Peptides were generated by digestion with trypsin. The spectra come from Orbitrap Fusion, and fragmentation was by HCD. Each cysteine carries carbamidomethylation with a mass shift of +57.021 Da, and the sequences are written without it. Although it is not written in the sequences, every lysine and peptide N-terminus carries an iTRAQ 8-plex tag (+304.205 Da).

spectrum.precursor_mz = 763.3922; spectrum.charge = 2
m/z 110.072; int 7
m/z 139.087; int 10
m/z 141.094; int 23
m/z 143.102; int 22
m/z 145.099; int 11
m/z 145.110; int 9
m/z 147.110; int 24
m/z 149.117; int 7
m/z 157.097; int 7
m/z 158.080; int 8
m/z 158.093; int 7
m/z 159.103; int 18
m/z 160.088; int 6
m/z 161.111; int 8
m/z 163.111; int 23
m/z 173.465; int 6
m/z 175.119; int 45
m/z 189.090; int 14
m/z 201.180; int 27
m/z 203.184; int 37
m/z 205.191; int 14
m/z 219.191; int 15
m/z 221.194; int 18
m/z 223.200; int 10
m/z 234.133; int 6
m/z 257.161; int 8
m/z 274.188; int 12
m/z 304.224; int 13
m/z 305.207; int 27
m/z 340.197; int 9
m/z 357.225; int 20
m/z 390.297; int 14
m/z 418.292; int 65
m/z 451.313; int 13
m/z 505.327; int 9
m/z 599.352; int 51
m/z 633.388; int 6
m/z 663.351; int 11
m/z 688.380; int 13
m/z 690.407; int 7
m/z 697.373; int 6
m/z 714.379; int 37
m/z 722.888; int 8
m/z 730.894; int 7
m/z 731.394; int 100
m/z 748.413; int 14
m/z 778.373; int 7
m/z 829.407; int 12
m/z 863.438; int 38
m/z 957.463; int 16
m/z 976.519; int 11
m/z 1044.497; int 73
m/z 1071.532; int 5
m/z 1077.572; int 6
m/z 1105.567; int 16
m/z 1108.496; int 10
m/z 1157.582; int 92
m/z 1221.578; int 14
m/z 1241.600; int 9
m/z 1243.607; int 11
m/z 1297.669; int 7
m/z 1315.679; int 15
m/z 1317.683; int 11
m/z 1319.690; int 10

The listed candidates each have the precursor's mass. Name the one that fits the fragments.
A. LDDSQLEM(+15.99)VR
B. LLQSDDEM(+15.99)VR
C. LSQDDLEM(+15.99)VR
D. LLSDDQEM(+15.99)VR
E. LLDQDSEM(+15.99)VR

Final answer: C, LSQDDLEM(+15.99)VR. Number of matched b and y ions: 8 for A, 6 for B, 12 for C, 6 for D and 6 for E.

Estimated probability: 0.99
Ions assigned:
mz,ion
175.12,y1 +R
274.19,y2 +V
663.35,y5 +LEM(+15.99)
778.37,y6 +D
1108.50,y9 +SQD
418.29,b1 +L
505.33,b2 +S
633.39,b3 +Q
748.41,b4 +D
863.44,b5 +D
976.52,b6 +L
1105.57,b7 +E
158.09,y1-NH3
257.16,y2-NH3
357.23,y3-CH4SO
599.35,y5-CH4SO
714.38,y6-CH4SO
829.41,y7-CH4SO
957.46,y8-CH4SO
1044.50,y9-CH4SO
731.39,b4-NH3
390.30,a1
1077.57,a7